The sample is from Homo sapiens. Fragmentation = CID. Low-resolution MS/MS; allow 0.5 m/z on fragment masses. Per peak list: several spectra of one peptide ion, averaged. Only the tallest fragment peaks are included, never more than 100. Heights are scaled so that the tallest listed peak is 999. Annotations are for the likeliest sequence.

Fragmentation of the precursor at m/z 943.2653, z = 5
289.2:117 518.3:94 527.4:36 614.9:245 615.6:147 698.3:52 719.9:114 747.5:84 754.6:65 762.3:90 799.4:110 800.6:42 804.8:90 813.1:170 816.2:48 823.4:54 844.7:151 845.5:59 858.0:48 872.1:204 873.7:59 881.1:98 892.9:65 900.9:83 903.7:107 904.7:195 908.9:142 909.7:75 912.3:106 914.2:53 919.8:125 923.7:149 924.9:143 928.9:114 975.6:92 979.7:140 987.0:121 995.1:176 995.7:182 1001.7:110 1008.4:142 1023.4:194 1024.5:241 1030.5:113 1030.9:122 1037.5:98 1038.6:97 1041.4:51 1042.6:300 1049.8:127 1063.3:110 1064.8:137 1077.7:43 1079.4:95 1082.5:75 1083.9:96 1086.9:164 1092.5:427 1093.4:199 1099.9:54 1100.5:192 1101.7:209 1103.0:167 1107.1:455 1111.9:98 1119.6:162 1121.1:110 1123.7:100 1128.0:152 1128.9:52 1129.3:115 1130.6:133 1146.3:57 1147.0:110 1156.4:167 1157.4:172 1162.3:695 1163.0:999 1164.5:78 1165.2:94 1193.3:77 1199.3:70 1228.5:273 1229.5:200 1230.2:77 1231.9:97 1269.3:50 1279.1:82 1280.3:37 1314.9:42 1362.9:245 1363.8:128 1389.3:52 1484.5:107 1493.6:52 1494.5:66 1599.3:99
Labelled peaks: 289.2 = y2, 518.3 = y4, 614.9 = b11²⁺, 719.9 = b13²⁺, 762.3 = y6, 799.4 = b7, 800.6 = b7+i, 813.1 = b15²⁺, 908.9 = y24³⁺, 995.1 = b18²⁺, 1023.4 = y8, 1082.5 = b10-H2O, 1092.5 = y29³⁺, 1100.5 = b10, 1162.3 = y31³⁺, 1165.2 = b22²⁺, 1228.5 = b11 or y21²⁺, 1279.1 = y22²⁺, 1362.9 = y24²⁺, 1493.6 = y12
Top hit: TSETKHDTSLKPISVSYNPATAKEIINVGHSFHVNFEDNDNR
Chance of being right: 98%
Competing matches: none
Chemical formula: C204H315N59O70
Calculated monoisotopic mass: 4711.2903 Da
Matched intensity: 27%
From protein: Carbonic anhydrase 1 (CA1, P00915)
Location: 36-77
Organism: Homo sapiens
Residues the ladder does not order: T1-D7, T8-L10, P12-I13, S14-V15, S16-N18, P19-A20, T21-A22, K23-H30, S31-V34, N35-F36, E37-D38, N39-D40, N41-R42